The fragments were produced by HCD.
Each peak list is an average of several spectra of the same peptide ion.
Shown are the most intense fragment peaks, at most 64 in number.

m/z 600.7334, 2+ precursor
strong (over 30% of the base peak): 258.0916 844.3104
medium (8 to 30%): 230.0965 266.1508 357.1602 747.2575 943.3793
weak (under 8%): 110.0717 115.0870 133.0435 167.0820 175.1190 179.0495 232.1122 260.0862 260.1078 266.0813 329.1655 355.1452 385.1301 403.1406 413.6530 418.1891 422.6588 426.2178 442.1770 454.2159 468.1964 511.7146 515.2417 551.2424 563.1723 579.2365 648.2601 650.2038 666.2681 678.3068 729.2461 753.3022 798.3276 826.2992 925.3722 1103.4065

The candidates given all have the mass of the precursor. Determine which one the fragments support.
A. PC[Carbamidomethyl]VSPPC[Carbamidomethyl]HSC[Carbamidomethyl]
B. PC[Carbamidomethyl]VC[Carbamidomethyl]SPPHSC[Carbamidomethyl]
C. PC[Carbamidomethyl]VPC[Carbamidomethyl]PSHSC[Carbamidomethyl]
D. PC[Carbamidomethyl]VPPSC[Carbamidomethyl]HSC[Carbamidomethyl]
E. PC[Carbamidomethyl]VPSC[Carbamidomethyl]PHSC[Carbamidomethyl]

D
b and y ions matched: 13 for A, 12 for B, 14 for C, 16 for D and 14 for E.

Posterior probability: 99%
Peak annotations: H immonium (110.0717); C(cam) immonium (133.0435); y1 (179.0495); a2 (230.0965); int. C[Carbamidomethyl]V-CO (232.1122); b2 (258.0916); int. C[Carbamidomethyl]V (260.1078); y2 (266.0813); a3 (329.1655); b3 (357.1602); y3-H2O (385.1301); y3 (403.1406); y7-H2O++ (413.6530); y7++ (422.6588); a4 (426.2178); int. PPSC[Carbamidomethyl] (442.1770); b4 (454.2159); b8++ (468.1964); b9++ (511.7146); y4 (563.1723); int. PPSC[Carbamidomethyl]H (579.2365); y5 (650.2038); int. PPSC[Carbamidomethyl]HS (666.2681); y6-H2O (729.2461); y6 (747.2575); b7 (798.3276); y7-H2O (826.2992); y7 (844.3104); y8-H2O (925.3722); y8 (943.3793); y9 (1103.4065)